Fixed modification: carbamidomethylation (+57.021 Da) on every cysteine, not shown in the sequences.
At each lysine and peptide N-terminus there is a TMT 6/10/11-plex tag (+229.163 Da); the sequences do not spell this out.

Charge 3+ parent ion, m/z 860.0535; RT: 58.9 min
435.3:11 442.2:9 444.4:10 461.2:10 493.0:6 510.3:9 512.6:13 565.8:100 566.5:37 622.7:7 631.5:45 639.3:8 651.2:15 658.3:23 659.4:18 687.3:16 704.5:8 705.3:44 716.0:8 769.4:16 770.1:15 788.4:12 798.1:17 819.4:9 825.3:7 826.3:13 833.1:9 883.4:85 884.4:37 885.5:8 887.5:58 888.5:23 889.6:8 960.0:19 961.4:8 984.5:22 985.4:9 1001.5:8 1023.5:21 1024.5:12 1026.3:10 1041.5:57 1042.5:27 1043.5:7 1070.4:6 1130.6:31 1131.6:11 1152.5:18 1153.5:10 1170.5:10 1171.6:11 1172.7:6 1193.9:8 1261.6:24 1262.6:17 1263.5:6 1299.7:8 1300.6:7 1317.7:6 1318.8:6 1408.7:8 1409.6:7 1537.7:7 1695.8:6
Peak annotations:
* 565.8 = b8++
* 883.4 = y7
* 887.5 = b6
* 1041.5 = y9
* 631.5 = b9++
* 884.4 = y7 M+1
* 1130.6 = b8
* 1042.5 = y9 M+1
* 1261.6 = b9
* 888.5 = b6 M+1
* 984.5 = y8
* 1023.5 = y9-H2O
* 1152.5 = y10-H2O
* 798.1 = b12++
* 1262.6 = b9 M+1
* 769.4 = b11++ or y6-NH3
* 687.3 = b4
* 788.4 = b5
* 1131.6 = b8 M+1
* 1153.5 = y10-H2O M+1
* 461.2 = b2
* 444.4 = b6++
* 1170.5 = y10
* 510.3 = y4
* 985.4 = y8 M+1
* 442.2 = y7++
* 961.4 = b15-H2O++
* 1001.5 = b7
* 1408.7 = b10
* 716.0 = y12-H2O++
* 639.3 = y5
* 1299.7 = y11-H2O
* 1537.7 = b11
* 1409.6 = b10 M+1
* 1695.8 = b13
* 1318.8 = y11 M+1
* 1317.7 = y11
* 493.0 = y8++
Peptide call: CAPETVNEMFEGTPM[Oxidation]ESTFR [99%]
PTMs: oxidation on M15
Calculated mass: 2577.1389 Da
Error: -0.1 ppm
Source protein: Uncharacterized protein (PCAL00307_LOCUS15092, A0A7S4A083)
Taxon: Pelagomonas calceolata
Precursor neutral mass: 2577.139 Da
Order not shown by the fragments: C1-A2, P3-E4, P14-M15, S17-R20

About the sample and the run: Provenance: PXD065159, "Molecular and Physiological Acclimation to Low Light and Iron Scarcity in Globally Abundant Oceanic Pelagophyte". Source organism: Pelagomonas calceolata. Sample conditions: strain: CCMP1756; material: cells; medium: Aquil synthetic seawater; mixed conditions: iron replete, deplete and resupply at high and low light, day and night, plus pooled reference; fraction: 3. Digest: trypsin. Acquisition details: instrument LTQ Orbitrap Velos, fragmentation CID. Fragment m/z values are accurate only to about 0.5.